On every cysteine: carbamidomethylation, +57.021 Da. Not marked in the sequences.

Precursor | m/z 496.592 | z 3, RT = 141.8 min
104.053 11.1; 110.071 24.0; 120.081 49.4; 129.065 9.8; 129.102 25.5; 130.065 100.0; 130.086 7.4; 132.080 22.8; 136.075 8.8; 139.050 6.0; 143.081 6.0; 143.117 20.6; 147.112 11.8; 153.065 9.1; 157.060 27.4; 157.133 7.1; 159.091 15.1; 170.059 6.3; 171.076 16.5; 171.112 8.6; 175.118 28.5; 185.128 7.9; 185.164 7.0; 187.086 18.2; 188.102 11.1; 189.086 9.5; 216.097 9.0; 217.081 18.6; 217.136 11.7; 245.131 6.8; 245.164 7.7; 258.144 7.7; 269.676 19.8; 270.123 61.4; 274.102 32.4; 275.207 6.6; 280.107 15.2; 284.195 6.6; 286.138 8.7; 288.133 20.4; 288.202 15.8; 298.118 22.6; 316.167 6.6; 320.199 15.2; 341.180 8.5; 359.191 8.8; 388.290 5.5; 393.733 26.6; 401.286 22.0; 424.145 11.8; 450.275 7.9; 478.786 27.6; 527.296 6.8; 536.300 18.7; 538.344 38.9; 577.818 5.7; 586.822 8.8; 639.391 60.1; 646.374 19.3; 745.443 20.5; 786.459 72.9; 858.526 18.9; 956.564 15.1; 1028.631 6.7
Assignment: EWTDGLFTHILR (confidence 99%)
Chemical formula: C69H102N18O19 | Matched intensity: 53% | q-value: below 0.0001 | From protein: Cytoplasmic dynein 1 heavy chain 1 (DYNC1H1, A0A671V6I0) | Protein positions: 2271-2282 | Order taken from the database: E1-W2
Peak assignments:
104.053 11.1 [unknown]; 110.071 24.0 [H immonium]; 120.081 49.4 [F immonium]; 129.065 9.8 [unknown]; 129.102 25.5 [unknown]; 130.065 100.0 [unknown]; 130.086 7.4 [unknown]; 132.080 22.8 [unknown]; 136.075 8.8 [unknown]; 139.050 6.0 [unknown]; 143.081 6.0 [unknown]; 143.117 20.6 [internal GL-CO]; 147.112 11.8 [unknown]; 153.065 9.1 [unknown]; 157.060 27.4 [unknown]; 157.133 7.1 [unknown]; 159.091 15.1 [W immonium]; 170.059 6.3 [unknown]; 171.076 16.5 [unknown]; 171.112 8.6 [internal GL]; 175.118 28.5 [y1]; 185.128 7.9 [unknown]; 185.164 7.0 [unknown]; 187.086 18.2 [unknown]; 188.102 11.1 [unknown]; 189.086 9.5 [internal TD-CO]; 216.097 9.0 [unknown]; 217.081 18.6 [internal TD]; 217.136 11.7 [unknown]; 245.131 6.8 [unknown]; 245.164 7.7 [unknown]; 258.144 7.7 [unknown]; 269.676 19.8 [y4(2+)]; 270.123 61.4 [unknown]; 274.102 32.4 [internal TDG]; 275.207 6.6 [unknown]; 280.107 15.2 [unknown]; 284.195 6.6 [unknown]; 286.138 8.7 [internal DGL]; 288.133 20.4 [a2]; 288.202 15.8 [y2]; 298.118 22.6 [b2-H2O]; 316.167 6.6 [unknown]; 320.199 15.2 [y5(2+)]; 341.180 8.5 [unknown]; 359.191 8.8 [unknown]; 388.290 5.5 [unknown]; 393.733 26.6 [y6(2+)]; 401.286 22.0 [y3]; 424.145 11.8 [unknown]; 450.275 7.9 [y7(2+)]; 478.786 27.6 [y8(2+)]; 527.296 6.8 [y9-H2O(2+)]; 536.300 18.7 [y9(2+)]; 538.344 38.9 [y4]; 577.818 5.7 [y10-H2O(2+)]; 586.822 8.8 [y10(2+)]; 639.391 60.1 [y5]; 646.374 19.3 [unknown]; 745.443 20.5 [unknown]; 786.459 72.9 [y6]; 858.526 18.9 [unknown]; 956.564 15.1 [y8]; 1028.631 6.7 [unknown]

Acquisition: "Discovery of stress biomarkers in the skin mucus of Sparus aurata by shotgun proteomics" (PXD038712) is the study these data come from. Species: Sparus aurata. Sample details: material: skin mucus; treatment: hypoxia. The proteins had been digested by trypsin. The data come from Q Exactive.